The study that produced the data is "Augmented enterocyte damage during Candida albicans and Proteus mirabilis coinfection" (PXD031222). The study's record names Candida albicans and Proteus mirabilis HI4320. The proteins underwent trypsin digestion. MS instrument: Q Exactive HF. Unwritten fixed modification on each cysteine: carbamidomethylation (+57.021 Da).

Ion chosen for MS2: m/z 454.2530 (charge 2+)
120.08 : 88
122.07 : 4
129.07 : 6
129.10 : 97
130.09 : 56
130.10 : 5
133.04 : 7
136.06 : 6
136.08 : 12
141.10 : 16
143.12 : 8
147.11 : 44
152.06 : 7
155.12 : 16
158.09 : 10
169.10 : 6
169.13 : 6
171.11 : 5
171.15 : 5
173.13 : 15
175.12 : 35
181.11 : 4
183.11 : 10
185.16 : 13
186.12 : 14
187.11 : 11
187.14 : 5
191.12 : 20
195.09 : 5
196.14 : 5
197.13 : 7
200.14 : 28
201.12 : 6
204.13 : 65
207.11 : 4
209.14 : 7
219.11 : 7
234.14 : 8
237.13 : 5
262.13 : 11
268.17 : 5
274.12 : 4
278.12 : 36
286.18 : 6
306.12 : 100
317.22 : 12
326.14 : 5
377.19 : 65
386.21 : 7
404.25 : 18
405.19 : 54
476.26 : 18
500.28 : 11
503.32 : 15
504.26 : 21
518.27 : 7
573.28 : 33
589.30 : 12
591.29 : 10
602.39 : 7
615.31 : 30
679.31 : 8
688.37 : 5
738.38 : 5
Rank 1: (pyro)-QGHVVSIGK
Confidence in the match: 99%
Precursor error: -1.0 ppm
Matched intensity: 63%
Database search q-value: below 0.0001
From protein: Phosphopentomutase (deoB, B4EWA2)
Order not fixed by the main ion series: Q1-H3
Labelled peaks: 129.10 y1-H2O+; 130.09 y1-NH3+; 143.12 internal IG-CO; 147.11 y1+; 171.11 internal IG; 173.13 internal SI-CO; 183.11 internal SI-H2O; 186.12 y2-H2O+; 187.11 y2-NH3+; 195.09 internal GH; 201.12 internal SI; 204.13 y2+; 209.14 internal HV-CO; 237.13 internal HV; 268.17 internal VVS-H2O; 278.12 a3+; 286.18 internal VVS; 306.12 b3+; 317.22 y3+; 377.19 a4+; 404.25 y4+; 405.19 b4+; 476.26 a5+; 503.32 y5+; 504.26 b5+; 573.28 b6-H2O+; 591.29 b6+; 602.39 y6+